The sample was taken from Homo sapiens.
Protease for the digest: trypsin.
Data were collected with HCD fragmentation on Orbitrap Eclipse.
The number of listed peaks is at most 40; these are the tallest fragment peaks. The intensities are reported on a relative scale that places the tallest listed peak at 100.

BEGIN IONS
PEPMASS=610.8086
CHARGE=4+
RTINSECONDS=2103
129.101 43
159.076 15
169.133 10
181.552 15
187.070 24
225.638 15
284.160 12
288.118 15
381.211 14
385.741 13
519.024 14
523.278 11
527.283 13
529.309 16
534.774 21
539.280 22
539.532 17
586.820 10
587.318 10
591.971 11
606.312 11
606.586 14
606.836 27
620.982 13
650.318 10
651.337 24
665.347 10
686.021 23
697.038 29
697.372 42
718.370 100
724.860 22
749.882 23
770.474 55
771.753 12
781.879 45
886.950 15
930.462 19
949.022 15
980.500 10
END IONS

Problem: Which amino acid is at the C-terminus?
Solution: R, that is, arginine.

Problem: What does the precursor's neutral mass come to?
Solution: Take the m/z, subtract 1.00728, multiply what remains by 4, and you get 2439.205 Da.

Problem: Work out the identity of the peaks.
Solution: 159.076 = a2; 187.070 = b2; 284.160 = int(PVS); 288.118 = b3; 381.211 = int(PPVS); 529.309 = y8 2+; 586.820 = y9 2+; 587.318 = y9 2+ M+1; 606.312 = p-H2O 4+; 650.318 = b7-H2O; 651.337 = y10 2+; 686.021 = y17 3+; 718.370 = y18 3+; 724.860 = y11 2+; 749.882 = y12-CH4SO 2+; 781.879 = y12 2+; 886.950 = y14 2+; 930.462 = y15 2+

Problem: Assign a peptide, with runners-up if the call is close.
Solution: DATPPVSPINM[Oxidation]EDQERIKVER (0.99)

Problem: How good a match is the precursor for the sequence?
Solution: Against the calculated m/z of 610.8089, the error is -0.4 ppm.

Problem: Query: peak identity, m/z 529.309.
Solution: m/z 529.309 is due to y8 2+, that is, the last 8 residues (QERIKVER), charge 2+.

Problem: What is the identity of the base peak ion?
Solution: m/z 718.370: y18 3+, the last 18 residues (PPVSPINMEDQERIKVER), charge 3+.